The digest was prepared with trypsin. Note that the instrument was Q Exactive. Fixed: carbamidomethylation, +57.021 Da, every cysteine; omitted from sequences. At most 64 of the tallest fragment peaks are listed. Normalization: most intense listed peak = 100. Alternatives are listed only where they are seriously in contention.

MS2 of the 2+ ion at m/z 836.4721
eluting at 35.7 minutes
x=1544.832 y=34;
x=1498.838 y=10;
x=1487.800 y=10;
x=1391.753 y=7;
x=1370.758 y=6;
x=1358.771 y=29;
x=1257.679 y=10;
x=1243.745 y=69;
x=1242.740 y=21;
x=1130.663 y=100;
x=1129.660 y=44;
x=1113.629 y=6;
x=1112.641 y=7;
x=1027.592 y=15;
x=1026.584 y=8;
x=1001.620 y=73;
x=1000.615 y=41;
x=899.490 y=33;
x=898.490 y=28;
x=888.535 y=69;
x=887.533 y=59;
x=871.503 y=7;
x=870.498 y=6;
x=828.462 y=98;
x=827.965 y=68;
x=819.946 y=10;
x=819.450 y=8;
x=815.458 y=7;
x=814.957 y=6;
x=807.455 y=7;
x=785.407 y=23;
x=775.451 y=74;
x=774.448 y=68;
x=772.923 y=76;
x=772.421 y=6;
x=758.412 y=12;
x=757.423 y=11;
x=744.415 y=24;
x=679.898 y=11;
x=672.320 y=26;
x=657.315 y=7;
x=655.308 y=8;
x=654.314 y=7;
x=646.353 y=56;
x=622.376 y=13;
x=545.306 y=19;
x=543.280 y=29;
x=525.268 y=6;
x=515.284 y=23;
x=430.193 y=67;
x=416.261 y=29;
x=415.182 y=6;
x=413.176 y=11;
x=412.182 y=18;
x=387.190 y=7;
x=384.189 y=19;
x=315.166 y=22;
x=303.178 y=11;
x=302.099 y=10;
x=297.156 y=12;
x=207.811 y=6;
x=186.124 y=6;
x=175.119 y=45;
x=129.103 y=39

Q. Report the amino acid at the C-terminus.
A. Arginine, symbol R.

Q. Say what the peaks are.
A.
175.119 y1
303.178 y2
416.261 y3
545.306 y4
646.353 y5
774.448 y6
887.533 y7
1000.615 y8
1129.660 y9
1242.740 y10
772.421 y13++
186.124 b2
315.166 b3
430.193 b4
543.280 b5
672.320 b6
785.407 b7
898.490 b8
1026.584 b9
757.423 y6-NH3
870.498 y7-NH3
1112.641 y9-NH3
297.156 b3-H2O
412.182 b4-H2O
525.268 b5-H2O
654.314 b6-H2O
515.284 a5
302.099 internal GED
415.182 internal GEDI

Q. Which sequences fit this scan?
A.
1. KGEDIELLKTELQR (prob. 99%)

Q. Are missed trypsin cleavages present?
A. Yes, 2; the enzyme did not cut after K1 and K9.

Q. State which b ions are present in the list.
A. b2, b3, b4, b5, b6, b7, b8 and b9.

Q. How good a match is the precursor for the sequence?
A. The theoretical value, m/z 836.4674, yields a relative error of +5.6 ppm.

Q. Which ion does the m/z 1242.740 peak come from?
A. The peak at m/z 1242.740 is y10: the last 10 residues (IELLKTELQR), charge 1+.